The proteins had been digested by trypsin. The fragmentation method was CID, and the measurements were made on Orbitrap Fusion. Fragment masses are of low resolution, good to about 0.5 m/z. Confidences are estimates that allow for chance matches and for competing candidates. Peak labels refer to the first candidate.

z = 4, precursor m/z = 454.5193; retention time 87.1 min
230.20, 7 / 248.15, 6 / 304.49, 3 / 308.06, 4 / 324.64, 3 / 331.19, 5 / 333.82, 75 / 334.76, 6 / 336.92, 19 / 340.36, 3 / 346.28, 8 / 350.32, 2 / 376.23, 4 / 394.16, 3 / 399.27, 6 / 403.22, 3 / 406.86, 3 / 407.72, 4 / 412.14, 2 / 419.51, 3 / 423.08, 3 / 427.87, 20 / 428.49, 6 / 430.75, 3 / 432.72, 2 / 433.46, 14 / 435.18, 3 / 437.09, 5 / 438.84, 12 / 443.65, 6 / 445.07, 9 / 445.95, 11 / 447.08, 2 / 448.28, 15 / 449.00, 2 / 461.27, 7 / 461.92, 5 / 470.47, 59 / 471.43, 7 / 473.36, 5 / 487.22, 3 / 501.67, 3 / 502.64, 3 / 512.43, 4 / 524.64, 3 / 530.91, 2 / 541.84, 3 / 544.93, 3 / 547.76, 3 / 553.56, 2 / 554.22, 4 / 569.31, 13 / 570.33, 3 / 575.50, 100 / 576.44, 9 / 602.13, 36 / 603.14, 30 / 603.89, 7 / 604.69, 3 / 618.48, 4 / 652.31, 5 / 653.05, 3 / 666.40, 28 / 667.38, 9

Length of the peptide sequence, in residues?
Its length is 15 residues.

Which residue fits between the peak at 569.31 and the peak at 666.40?
A residue mass of 97.05, that of proline (P), matches the observed gap of 97.09.

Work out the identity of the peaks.
399.27	y3
569.31	y5
666.40	y6
333.82	y6^2+
438.84	y8^2+
470.47	b7^2+
575.50	b9^2+
570.33	y5 M+1
667.38	y6 M+1

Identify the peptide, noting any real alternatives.
* [TMT6plex]-RLPGANTPLPGLSHR | 0.99

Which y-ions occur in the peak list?
y3, y5, y6 and y8.